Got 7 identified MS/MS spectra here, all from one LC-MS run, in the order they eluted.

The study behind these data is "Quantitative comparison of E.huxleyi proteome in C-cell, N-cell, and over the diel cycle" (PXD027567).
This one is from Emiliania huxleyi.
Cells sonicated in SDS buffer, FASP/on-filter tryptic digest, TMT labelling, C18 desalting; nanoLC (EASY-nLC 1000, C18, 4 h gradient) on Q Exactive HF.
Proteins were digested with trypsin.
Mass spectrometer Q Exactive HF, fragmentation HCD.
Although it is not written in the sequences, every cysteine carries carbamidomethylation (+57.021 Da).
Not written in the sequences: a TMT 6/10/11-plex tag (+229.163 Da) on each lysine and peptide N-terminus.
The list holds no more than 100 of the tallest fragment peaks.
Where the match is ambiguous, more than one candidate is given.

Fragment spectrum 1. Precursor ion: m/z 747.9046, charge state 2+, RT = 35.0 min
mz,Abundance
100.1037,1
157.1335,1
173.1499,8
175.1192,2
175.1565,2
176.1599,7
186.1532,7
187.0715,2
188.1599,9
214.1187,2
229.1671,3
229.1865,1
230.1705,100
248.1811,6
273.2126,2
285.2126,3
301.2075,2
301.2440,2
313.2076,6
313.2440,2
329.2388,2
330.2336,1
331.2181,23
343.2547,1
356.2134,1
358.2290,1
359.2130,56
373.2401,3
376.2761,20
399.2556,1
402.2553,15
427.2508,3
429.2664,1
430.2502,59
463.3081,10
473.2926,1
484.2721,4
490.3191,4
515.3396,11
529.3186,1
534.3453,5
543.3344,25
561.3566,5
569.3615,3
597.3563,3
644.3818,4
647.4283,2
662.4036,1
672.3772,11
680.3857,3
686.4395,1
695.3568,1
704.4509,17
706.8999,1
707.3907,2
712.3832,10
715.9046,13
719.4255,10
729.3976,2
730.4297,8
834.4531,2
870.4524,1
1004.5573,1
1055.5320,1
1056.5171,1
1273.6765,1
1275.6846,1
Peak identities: 376.2761 is y_1+ +K | 490.3191 is y_2+ +N | 561.3566 is y_3+ +A | 662.4036 is y_4+ +T | 719.4255 is y_5+ +G | 834.4531 is y_6+ +D | 1004.5573 is y_8+ +GL | 473.2926 is y_2-NH3+ | 427.2508 is b_2-CH4SO+ | 484.2721 is b_3-CH4SO+ | 597.3563 is b_4-CH4SO+ | 712.3832 is b_5-CH4SO+ | 870.4524 is b_7-CH4SO+ | 1055.5320 is b_9-CH4SO+ | 715.9046 is parent-CH4SO++ | 230.1705 is intact tag
Sequence: M(+15.99)NGLDGTANK
Confidence: probable
Runners-up: none

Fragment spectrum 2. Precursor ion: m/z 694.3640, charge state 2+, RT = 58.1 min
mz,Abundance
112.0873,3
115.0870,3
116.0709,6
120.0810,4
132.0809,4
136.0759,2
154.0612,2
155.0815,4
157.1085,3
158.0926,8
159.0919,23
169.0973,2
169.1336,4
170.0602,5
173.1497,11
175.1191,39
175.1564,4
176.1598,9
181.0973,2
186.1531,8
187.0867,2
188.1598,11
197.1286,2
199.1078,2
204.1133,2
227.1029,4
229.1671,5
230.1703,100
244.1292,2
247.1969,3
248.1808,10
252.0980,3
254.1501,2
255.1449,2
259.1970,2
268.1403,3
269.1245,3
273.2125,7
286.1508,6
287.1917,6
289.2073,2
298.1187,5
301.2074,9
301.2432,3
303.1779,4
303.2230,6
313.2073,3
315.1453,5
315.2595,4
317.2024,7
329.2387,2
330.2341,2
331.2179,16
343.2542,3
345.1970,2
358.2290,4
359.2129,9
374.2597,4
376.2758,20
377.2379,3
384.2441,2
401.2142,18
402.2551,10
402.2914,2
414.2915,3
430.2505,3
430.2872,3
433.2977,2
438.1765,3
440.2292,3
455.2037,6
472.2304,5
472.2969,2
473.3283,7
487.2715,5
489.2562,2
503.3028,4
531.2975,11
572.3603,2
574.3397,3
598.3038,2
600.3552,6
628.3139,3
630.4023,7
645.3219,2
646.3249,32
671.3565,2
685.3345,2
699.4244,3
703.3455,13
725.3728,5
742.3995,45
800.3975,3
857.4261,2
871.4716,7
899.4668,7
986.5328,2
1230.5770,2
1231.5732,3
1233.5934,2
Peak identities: 175.1191 is y_1+ +R | 303.1779 is y_2+ +Q | 489.2562 is y_3+ +W | 742.3995 is y_6+ +GPV | 857.4261 is y_7+ +D | 331.2179 is b_1+ +T | 402.2551 is b_2+ +A | 531.2975 is b_3+ +E | 646.3249 is b_4+ +D | 703.3455 is b_5+ +G | 800.3975 is b_6+ +P | 899.4668 is b_7+ +V | 157.1085 is y_1-H2O+ | 158.0926 is y_1-NH3+ | 286.1508 is y_2-NH3+ | 472.2304 is y_3-NH3+ | 725.3728 is y_6-NH3+ | 384.2441 is b_2-H2O+ | 628.3139 is b_4-H2O+ | 685.3345 is b_5-H2O+ | 303.2230 is a_1+ | 374.2597 is a_2+ | 503.3028 is a_3+ | 871.4716 is a_7+ | 254.1501 is int GPV | 440.2292 is int GPVW | 112.0873 is imm(R-NH3) | 159.0919 is imm(W) | 230.1703 is intact tag
Sequence: TAEDGPVWQR
Confidence: secure
Runners-up: none

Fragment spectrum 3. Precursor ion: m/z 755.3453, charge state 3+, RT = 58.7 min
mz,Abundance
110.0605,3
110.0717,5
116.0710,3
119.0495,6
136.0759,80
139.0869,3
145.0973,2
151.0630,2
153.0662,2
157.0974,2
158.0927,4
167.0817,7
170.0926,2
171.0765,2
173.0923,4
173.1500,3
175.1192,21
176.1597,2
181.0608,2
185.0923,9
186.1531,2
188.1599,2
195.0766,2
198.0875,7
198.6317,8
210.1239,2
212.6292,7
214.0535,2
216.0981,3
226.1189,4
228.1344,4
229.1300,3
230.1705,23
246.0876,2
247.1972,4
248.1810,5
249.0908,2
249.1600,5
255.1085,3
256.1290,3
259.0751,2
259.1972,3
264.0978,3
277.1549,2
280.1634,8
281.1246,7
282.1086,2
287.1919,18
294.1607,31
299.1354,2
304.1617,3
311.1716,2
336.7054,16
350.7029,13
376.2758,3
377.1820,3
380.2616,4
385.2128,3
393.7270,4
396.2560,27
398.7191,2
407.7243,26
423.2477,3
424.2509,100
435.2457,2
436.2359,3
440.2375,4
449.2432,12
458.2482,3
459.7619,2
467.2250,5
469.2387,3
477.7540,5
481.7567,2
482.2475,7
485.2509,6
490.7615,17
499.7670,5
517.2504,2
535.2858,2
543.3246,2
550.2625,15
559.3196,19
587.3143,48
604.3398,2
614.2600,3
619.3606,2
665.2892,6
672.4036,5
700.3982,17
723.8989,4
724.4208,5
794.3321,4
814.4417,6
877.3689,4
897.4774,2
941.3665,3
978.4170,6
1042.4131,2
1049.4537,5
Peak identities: 175.1192 is y_1+ +R | 304.1617 is y_2+ +E | 467.2250 is y_3+ +Y | 614.2600 is y_4+ +M(+15.99) | 287.1919 is b_1+ +G | 424.2509 is b_2+ +H | 212.6292 is b_2++ | 587.3143 is b_3+ +Y | 294.1607 is b_3++ | 700.3982 is b_4+ +L | 350.7029 is b_4++ | 814.4417 is b_5+ +N | 407.7243 is b_5++ | 458.2482 is b_6++ +T | 158.0927 is y_1-NH3+ | 550.2625 is y_4-CH4SO+ | 665.2892 is y_5-CH4SO+ | 794.3321 is y_6-CH4SO+ | 941.3665 is y_7-CH4SO+ | 1042.4131 is y_8-CH4SO+ | 398.7191 is b_5-H2O++ | 897.4774 is b_6-H2O+ | 449.2432 is b_6-H2O++ | 499.7670 is b_7-H2O++ | 535.2858 is b_8-H2O++ | 259.1972 is a_1+ | 396.2560 is a_2+ | 559.3196 is a_3+ | 672.4036 is a_4+ | 145.0973 is int TA-CO | 173.0923 is int TA | 198.0875 is int NT-H2O | 216.0981 is int NT | 228.1344 is int LN | 249.0908 is int TM(+15.99) | 249.1600 is int YL-CO | 277.1549 is int YL | 110.0717 is imm(H) | 136.0759 is imm(Y) | 230.1705 is intact tag
Sequence: GHYLNTTAATM(+15.99)EDM(+15.99)YER
Confidence: secure
Runners-up: none

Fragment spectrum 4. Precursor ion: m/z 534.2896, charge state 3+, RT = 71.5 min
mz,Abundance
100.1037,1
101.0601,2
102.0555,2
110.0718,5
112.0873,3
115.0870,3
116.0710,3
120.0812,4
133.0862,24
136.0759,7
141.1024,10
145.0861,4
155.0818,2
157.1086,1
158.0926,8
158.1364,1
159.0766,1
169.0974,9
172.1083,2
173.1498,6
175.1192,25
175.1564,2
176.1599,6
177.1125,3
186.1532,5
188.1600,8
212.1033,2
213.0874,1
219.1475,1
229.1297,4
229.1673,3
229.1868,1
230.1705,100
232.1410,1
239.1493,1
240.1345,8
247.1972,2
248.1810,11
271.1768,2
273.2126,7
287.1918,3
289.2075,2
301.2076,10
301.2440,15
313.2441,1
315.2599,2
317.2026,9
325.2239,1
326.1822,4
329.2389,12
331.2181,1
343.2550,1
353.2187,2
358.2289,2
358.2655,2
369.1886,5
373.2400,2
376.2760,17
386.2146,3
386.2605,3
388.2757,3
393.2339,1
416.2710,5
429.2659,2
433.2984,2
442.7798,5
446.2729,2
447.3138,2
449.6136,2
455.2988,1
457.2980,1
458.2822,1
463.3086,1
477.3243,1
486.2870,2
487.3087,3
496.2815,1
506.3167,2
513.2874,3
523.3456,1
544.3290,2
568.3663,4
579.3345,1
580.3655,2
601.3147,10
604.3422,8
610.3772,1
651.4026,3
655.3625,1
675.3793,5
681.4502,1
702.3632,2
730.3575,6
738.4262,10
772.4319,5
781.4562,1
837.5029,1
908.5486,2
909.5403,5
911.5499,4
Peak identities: 175.1192 is y_1+ +R | 446.2729 is y_4+ +ASL | 604.3422 is y_6+ +AS | 675.3793 is y_7+ +A | 772.4319 is y_8+ +P | 301.2076 is b_1+ +A | 358.2289 is b_2+ +G | 429.2659 is b_3+ +A | 486.2870 is b_4+ +G | 601.3147 is b_5+ +D | 730.3575 is b_6+ +E | 157.1086 is y_1-H2O+ | 158.0926 is y_1-NH3+ | 271.1768 is y_2-NH3+ | 273.2126 is a_1+ | 702.3632 is a_6+ | 102.0555 is imm(E) | 112.0873 is imm(R-NH3) | 230.1705 is intact tag
Sequence: AGAGDEVPAASASLR
Confidence: secure
Runners-up: none

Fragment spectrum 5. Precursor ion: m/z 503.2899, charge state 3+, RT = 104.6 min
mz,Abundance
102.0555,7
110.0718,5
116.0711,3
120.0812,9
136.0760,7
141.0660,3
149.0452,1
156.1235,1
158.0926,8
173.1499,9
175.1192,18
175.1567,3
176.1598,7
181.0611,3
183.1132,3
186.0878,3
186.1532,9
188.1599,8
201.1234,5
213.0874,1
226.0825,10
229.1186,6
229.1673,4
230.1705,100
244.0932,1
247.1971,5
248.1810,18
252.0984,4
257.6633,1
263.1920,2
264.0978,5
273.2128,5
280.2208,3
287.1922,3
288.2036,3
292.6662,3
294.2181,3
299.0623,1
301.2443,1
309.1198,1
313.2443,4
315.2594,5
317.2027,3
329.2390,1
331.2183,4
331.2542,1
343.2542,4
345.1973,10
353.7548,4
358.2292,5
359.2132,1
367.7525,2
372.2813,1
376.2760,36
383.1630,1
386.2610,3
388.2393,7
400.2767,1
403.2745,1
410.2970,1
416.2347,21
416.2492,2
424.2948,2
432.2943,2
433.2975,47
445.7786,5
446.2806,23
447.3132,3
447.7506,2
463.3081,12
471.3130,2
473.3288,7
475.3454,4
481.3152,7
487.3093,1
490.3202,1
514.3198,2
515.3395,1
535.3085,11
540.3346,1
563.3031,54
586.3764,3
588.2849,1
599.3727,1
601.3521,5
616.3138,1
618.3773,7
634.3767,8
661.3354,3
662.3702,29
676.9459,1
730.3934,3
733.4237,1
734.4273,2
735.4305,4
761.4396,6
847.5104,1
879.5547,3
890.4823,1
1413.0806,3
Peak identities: 376.2760 is y_1+ +K | 433.2975 is y_2+ +G | 618.3773 is y_4+ +NA | 345.1973 is b_1+ +D | 416.2347 is b_2+ +A | 563.3031 is b_3+ +F | 662.3702 is b_4+ +V | 761.4396 is b_5+ +V | 890.4823 is b_6+ +E | 487.3093 is y_3-NH3+ | 601.3521 is y_4-NH3+ | 730.3934 is y_5-NH3+ | 317.2027 is a_1+ | 388.2393 is a_2+ | 535.3085 is a_3+ | 634.3767 is a_4+ | 102.0555 is imm(E) | 120.0812 is imm(F) | 230.1705 is intact tag
Sequence: DAFVVENAGK
Confidence: secure
Runners-up: none

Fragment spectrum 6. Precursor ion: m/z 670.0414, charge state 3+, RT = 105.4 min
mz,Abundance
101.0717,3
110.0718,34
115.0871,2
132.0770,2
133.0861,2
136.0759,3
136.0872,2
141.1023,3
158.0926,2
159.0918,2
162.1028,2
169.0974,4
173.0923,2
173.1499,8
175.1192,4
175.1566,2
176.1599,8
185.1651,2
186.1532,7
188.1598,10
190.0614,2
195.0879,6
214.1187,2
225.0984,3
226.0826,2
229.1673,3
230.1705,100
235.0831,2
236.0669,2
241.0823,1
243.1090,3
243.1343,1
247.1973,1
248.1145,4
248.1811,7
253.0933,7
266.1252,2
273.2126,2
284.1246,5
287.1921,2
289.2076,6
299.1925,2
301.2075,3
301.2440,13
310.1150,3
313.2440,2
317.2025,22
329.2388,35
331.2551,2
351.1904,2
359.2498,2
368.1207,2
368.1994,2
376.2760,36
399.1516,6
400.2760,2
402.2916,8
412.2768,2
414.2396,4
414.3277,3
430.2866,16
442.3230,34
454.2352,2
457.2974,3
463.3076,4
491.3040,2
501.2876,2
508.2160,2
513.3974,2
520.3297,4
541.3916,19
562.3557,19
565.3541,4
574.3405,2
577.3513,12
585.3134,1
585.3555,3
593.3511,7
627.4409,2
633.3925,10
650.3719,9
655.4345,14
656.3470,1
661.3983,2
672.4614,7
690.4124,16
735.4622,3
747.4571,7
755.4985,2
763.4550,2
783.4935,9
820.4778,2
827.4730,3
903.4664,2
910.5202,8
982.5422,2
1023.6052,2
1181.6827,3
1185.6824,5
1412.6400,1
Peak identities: 376.2760 is y_1+ +K | 562.3557 is y_2+ +W | 633.3925 is y_3+ +A | 317.2025 is y_3++ | 690.4124 is y_4+ +G | 827.4730 is y_5+ +H | 414.2396 is y_5++ | 329.2388 is b_1+ +V | 442.3230 is b_2+ +I | 541.3916 is b_3+ +V | 655.4345 is b_4+ +N | 783.4935 is b_5+ +Q | 359.2498 is y_1-NH3+ | 301.2440 is a_1+ | 414.3277 is a_2+ | 513.3974 is a_3+ | 627.4409 is a_4+ | 755.4985 is a_5+ | 141.1023 is int PA-CO | 169.0974 is int PA | 195.0879 is int HG | 214.1187 is int VN | 225.0984 is int DH-CO | 243.1090 is int NQ | 253.0933 is int DH | 266.1252 is int HGA | 284.1246 is int PAD | 310.1150 is int DHG | 368.1207 is int DDH | 399.1516 is int PADD | 101.0717 is imm(Q) | 110.0718 is imm(H) | 159.0918 is imm(W) | 230.1705 is intact tag
Sequence: VIVNQPADDHGAWK
Confidence: secure
Runners-up: none

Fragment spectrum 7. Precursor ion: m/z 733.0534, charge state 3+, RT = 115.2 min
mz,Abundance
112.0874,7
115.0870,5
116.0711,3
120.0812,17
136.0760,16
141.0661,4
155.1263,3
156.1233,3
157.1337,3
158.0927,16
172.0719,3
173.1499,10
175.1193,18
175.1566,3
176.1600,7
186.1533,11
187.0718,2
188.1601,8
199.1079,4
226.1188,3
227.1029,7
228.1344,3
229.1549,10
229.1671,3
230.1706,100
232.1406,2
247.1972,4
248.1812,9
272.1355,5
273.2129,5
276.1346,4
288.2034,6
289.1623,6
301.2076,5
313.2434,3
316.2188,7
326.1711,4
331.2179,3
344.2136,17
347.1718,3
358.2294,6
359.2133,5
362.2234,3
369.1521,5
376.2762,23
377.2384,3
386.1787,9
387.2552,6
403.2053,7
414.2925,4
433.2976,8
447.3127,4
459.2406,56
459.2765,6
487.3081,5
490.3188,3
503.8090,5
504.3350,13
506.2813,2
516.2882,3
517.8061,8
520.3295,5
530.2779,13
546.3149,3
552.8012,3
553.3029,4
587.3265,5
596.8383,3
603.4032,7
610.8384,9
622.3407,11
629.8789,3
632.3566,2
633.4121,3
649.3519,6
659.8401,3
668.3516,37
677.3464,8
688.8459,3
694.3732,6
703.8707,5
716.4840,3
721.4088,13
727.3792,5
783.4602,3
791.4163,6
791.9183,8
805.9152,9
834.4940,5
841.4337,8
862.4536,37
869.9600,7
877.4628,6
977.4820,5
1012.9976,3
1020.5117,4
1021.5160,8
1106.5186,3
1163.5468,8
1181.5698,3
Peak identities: 175.1193 is y_1+ +R | 232.1406 is y_2+ +G | 289.1623 is y_3+ +G | 403.2053 is y_4+ +N | 516.2882 is y_5+ +I | 587.3265 is y_6+ +A | 791.4163 is y_8+ +GF | 862.4536 is y_9+ +A | 977.4820 is y_10+ +D | 1106.5186 is y_11+ +E | 1163.5468 is y_12+ +G | 869.9600 is y_15++ +AFK | 344.2136 is b_1+ +N | 459.2406 is b_2+ +D | 530.2779 is b_3+ +A | 677.3464 is b_4+ +F | 517.8061 is b_5++ +K | 546.3149 is b_6++ +G | 610.8384 is b_7++ +E | 668.3516 is b_8++ +D | 703.8707 is b_9++ +A | 805.9152 is b_11++ +GF | 841.4337 is b_12++ +A | 158.0927 is y_1-NH3+ | 272.1355 is y_3-NH3+ | 386.1787 is y_4-NH3+ | 659.8401 is b_8-NH3++ | 316.2188 is a_1+ | 649.3519 is a_4+ | 727.3792 is parent-NH3+++ | 172.0719 is int NG | 187.0718 is int DA | 228.1344 is int IN | 276.1346 is int AGF | 347.1718 is int AGFA | 112.0874 is imm(R-NH3) | 120.0812 is imm(F) | 230.1706 is intact tag
Sequence: NDAFKGEDAGFAINGGR
Confidence: secure
Runners-up: none